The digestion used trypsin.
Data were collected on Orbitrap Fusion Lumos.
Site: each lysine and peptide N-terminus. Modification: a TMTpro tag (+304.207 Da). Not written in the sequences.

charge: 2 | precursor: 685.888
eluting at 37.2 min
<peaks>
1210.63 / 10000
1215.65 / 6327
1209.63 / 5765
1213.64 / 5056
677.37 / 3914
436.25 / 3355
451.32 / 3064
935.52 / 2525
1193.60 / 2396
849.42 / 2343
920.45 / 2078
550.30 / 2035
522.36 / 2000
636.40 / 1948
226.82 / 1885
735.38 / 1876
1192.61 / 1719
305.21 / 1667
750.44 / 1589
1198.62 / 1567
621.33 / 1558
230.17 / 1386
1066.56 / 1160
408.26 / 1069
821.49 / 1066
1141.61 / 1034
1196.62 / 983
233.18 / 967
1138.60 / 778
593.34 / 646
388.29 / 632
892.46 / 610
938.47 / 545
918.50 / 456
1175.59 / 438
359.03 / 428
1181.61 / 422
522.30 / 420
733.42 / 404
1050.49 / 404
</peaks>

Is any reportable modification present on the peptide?
No reportable modification.

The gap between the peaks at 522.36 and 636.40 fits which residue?
Spacing 114.04 -> asparagine (N), residue mass 114.04.

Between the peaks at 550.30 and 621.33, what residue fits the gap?
The spacing of 71.03 matches alanine (A), whose residue mass is 71.04.

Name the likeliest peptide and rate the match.
- MNANNAK 99%

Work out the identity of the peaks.
451.32 -> y1 +K; 522.36 -> y2 +A; 636.40 -> y3 +N; 750.44 -> y4 +N; 935.52 -> y6 +NA; 436.25 -> b1 +M; 550.30 -> b2 +N; 621.33 -> b3 +A; 735.38 -> b4 +N; 849.42 -> b5 +N; 920.45 -> b6 +A; 733.42 -> y4-NH3; 918.50 -> y6-NH3; 408.26 -> a1; 522.30 -> a2; 593.34 -> a3; 892.46 -> a6; 677.37 -> precursor-NH3(2+); 305.21 -> cleaved tag

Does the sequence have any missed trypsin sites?
None were missed.

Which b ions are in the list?
b1, b2, b3, b4, b5 and b6.

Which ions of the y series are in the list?
y1, y2, y3, y4 and y6.

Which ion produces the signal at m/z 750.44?
Peak m/z 750.44 -> y4: the last 4 residues (NNAK), charge 1+.